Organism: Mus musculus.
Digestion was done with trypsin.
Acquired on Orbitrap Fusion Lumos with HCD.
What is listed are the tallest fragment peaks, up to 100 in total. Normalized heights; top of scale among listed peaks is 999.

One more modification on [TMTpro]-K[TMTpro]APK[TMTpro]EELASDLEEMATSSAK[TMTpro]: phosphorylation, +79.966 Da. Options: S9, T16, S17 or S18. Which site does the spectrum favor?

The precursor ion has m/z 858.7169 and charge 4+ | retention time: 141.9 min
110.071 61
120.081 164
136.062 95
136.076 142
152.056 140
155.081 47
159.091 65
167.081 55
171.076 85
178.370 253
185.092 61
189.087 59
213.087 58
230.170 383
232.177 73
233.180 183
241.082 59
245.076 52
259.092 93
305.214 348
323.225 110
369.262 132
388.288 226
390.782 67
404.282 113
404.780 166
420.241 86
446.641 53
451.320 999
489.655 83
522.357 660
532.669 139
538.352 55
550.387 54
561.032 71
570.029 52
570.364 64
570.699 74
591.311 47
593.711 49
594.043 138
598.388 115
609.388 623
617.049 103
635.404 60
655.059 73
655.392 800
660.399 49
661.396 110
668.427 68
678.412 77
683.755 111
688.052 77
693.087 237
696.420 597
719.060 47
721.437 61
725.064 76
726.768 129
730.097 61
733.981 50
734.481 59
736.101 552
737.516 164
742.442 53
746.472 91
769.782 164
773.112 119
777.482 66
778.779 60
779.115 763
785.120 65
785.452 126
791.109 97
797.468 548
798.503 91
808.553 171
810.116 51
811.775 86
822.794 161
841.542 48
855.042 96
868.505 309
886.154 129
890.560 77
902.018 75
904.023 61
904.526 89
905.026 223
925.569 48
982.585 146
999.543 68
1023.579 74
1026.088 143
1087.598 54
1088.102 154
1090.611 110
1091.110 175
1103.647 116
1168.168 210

With the modification on S9 there is a fit to y5 at 797.468, b13^3+ at 811.775 and y6 at 868.505; with it on T16 there is not. Judged by y4 at 696.420, y5 at 797.468 and y6 at 868.505, the fit is to S9 and not to S17. y3 at 609.388, y4 at 696.420 and y5 at 797.468 can be matched with the modification on S9, but not with it on S18. S9 carries the modification: [TMTpro]-K[TMTpro]APK[TMTpro]EELAS[Phospho]DLEEMATSSAK[TMTpro].

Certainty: very strong
Fragment assignments: y1 451.320, y2 522.357, y3 609.388, y4 696.420, y5 797.468, whole tag 305.214, y6 868.505, b13-H3PO4^2+ 1168.168, b2 808.553, b2^2+ 404.780, b1 737.516, b10-H3PO4^2+ 982.585, b6^3+ 532.669, b8^3+ 594.043, b1^2+ 369.262, b12-H3PO4^2+ 1103.647, b7^2+ 855.042, b6^2+ 798.503, b13^3+ 811.775, b5^3+ 489.655, y4-H2O 678.412, b10^3+ 688.052, b8^2+ 890.560, b7^3+ 13C 570.699, y7 999.543, b7^3+ 570.364, b5^2+ 13C 734.481, b4^3+ 446.641, b5^2+ 733.981